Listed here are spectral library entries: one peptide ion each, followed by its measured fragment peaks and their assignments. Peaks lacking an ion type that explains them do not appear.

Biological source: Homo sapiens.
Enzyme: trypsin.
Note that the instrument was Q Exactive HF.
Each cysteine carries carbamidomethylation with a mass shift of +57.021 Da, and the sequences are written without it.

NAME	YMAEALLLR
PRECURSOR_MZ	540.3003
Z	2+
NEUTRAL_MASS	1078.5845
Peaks
(136.076,534) (imm(Y))
(175.119,156) (y1)
(227.174,47) (int(LL))
(267.115,673) (a2)
(272.124,72) (int(AEA))
(295.111,172) (b2)
(401.290,44) (y3)
(585.408,285) (y5)
(714.450,228) (y6)
(785.488,999) (y7)
(916.523,187) (y8)
//
Posterior probability: 99%

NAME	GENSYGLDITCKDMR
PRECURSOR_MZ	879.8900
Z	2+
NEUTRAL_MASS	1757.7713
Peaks
(175.120,173) (y1)
(306.160,986) (y2)
(810.359,187) (y6)
(923.439,235) (y7)
(1038.462,616) (y8)
(1151.545,128) (y9)
(1208.571,999) (y10)
(1371.632,191) (y11)
//
Posterior probability: 99%

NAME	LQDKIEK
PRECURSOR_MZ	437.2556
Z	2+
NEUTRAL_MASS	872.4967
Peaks
(129.102,813) (y1-H2O)
(130.086,433) (y1-NH3)
(147.113,573) (y1)
(214.154,37) (a2)
(225.123,231) (b2-NH3)
(242.150,318) (b2)
(244.093,93) (int(QD))
(244.128,231) (int(DK))
(258.145,307) (y2-H2O)
(276.155,263) (y2)
(371.231,44) (y3-H2O)
(371.709,318) (y6-H2O^2)
(372.201,529) (y6-NH3^2)
(380.715,148) (y6^2)
(389.242,308) (y3)
(467.261,88) (b4-H2O)
(468.246,240) (b4-NH3)
(485.271,148) (b4)
(486.258,161) (int(DKIE))
(517.336,239) (y4)
(580.349,41) (b5-H2O)
(614.349,155) (y5-H2O)
(632.361,999) (y5)
(727.399,74) (b6)
(742.413,179) (y6-H2O)
(743.394,492) (y6-NH3)
(760.421,543) (y6)
//
Posterior probability: 99%

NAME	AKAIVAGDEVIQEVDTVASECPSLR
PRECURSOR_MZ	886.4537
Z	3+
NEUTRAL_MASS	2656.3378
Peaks
(171.112,23) (int(VA))
(175.119,116) (y1)
(200.139,99) (b2)
(201.123,35) (int(TV))
(217.082,50) (int(DT))
(229.117,27) (int(EV))
(240.097,29) (int(QE-H2O))
(242.149,115) (int(IQ))
(245.074,35) (int(DE))
(258.107,114) (int(QE))
(302.098,28) (int(GDE))
(341.218,45) (int(VIQ))
(357.175,46) (int(QEV))
(373.134,33) (int(AGDE))
(384.258,32) (b4)
(455.261,101) (y4-NH3)
(472.204,136) (int(QEVD))
(472.287,310) (y4)
(477.761,24) (b10^2)
(483.325,111) (b5)
(554.359,49) (b6)
(632.317,444) (y5)
(662.856,87) (b13^2)
(761.359,144) (y6)
(848.394,637) (y7)
(855.448,104) (b9)
(901.415,96) (y8-H2O)
(919.430,999) (y8)
(926.527,45) (a10)
(954.525,238) (b10)
(1018.505,214) (y9)
(1067.598,171) (b11)
(1119.540,132) (y10)
(1195.657,53) (b12)
(1217.562,30) (y11-NH3)
(1234.567,322) (y11)
(1324.698,98) (b13)
//
Posterior probability: 99%

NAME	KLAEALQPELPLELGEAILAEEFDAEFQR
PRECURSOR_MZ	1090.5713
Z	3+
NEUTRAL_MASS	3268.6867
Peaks
(120.081,51) (imm(F))
(157.134,64) (int(LA-CO))
(175.119,373) (y1)
(183.149,123) (int(LP-CO))
(185.128,182) (int(LA))
(187.071,122) (int(GE))
(201.087,145) (int(AE))
(211.144,196) (int(LP))
(227.103,312) (int(PE))
(258.107,136) (int(GEA))
(300.155,72) (int(ELG))
(303.176,216) (y2)
(313.186,60) (int(ALQ))
(314.170,51) (int(LAE))
(340.186,764) (int(PEL))
(371.191,130) (int(LGEA))
(385.207,60) (int(LAEA))
(450.244,557) (y3)
(453.269,219) (int(ELPL))
(550.324,66) (int(PELPL))
(579.289,345) (y4)
(626.382,271) (b6)
(639.335,185) (int(PLELGE))
(650.325,722) (y5)
(652.381,56) (b12^2)
(679.361,202) (int(PELPLE))
(716.902,179) (b13^2)
(717.408,197) (b13^2 M+1)
(736.432,78) (b7-H2O)
(737.422,74) (b7-NH3)
(754.447,999) (b7)
(765.355,378) (y6)
(773.438,132) (b14^2)
(801.953,74) (b15^2)
(866.489,89) (b16^2)
(901.999,76) (b17^2)
(902.499,126) (b17^2 M+1)
(912.424,512) (y7)
(980.532,136) (b9)
(1041.455,468) (y8)
(1093.624,686) (b10)
(1152.502,76) (y9-H2O)
(1153.484,68) (y9-NH3)
(1170.510,651) (y9)
(1241.544,915) (y10)
(1322.686,49) (y23^2)
(1354.625,625) (y11)
(1432.788,148) (b13)
(1467.687,187) (y12)
//
Posterior probability: 99%